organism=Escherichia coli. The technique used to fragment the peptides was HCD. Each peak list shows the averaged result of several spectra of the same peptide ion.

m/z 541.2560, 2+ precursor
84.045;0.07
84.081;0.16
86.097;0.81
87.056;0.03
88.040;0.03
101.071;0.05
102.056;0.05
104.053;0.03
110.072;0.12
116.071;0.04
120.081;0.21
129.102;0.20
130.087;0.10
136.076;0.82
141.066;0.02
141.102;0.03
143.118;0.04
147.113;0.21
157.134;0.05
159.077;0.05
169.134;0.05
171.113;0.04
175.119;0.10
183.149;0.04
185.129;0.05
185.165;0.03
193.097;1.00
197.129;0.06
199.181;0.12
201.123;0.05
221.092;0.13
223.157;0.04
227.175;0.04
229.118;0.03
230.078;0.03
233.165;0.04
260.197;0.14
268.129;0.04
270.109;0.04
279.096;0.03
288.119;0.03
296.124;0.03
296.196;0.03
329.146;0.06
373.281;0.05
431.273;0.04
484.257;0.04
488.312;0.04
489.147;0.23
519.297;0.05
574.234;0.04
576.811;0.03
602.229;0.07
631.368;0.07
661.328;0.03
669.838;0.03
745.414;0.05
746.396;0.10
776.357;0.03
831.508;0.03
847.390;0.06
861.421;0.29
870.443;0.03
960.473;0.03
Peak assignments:
* 84.081 = immonium K-NH3
* 86.097 = immonium L/I
* 88.040 = immonium D
* 129.102 = y(1)-H2O
* 130.087 = y(1)-NH3
* 136.076 = immonium Y
* 147.113 = y(1)
* 193.097 = a(2)
* 199.181 = internal IL-CO
* 201.123 = internal DI-CO
* 221.092 = b(2)
* 227.175 = internal IL
* 229.118 = internal DI
* 260.197 = y(2)
* 279.096 = internal YD
* 373.281 = y(3)
* 488.312 = y(4)
* 489.147 = internal DDE(+14.02)D
* 631.368 = y(5)
* 746.396 = y(6)
* 861.421 = y(7)
What it could be:
* GYDDE(+14.02)DILK - probable
* GYDDED(+14.02)ILK - outside chance
PTMs: methylation on E5
Chemical formula: C47H72N10O19
Share of listed intensity explained: 69%
Cleavages seen: 7 of 8